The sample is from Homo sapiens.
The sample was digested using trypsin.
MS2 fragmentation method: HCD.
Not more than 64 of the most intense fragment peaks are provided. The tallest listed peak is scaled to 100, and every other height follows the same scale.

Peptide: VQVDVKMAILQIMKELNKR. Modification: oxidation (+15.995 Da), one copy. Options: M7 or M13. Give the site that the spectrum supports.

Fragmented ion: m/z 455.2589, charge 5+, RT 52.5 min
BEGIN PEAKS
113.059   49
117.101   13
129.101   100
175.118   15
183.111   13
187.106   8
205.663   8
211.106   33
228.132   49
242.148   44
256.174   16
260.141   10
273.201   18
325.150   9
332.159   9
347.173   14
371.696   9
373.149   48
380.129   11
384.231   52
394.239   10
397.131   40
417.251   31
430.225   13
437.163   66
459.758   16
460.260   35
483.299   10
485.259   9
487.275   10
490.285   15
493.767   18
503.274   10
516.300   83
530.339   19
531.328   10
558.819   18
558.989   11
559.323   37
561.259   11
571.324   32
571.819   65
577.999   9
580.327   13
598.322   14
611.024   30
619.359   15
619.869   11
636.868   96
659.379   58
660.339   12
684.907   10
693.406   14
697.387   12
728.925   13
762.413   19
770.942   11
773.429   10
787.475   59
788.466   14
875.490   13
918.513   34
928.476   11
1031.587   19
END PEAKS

The site of modification is M7; the peptide is VQVDVKM[+15.9949]AILQIMKELNKR. The evidence from y8++ at 516.300, y10++ at 636.868 and y7 at 918.513 fits M7 and not M13.

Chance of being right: 0.99
Peak assignments: 636.868 y10++; 516.300 y8++; 571.819 y9-NH3++; 787.475 y6; 659.379 y5; 228.132 b2; 242.148 LQ internal; 918.513 y7; 211.106 b2-NH3; 571.324 y9-H2O++; 417.251 y3; 611.024 y15+++; 530.339 y4; 1031.587 y8; 459.758 y7++; 619.359 b16+++; 175.118 y1; 347.173 KM[+15.9949]A internal; 693.406 y11++; 728.925 y12++; 580.327 y9++; 394.239 y6++; 684.907 y11-NH3++; 260.141 MK internal; 332.159 M[+15.9949]AI internal; 577.999 y14+++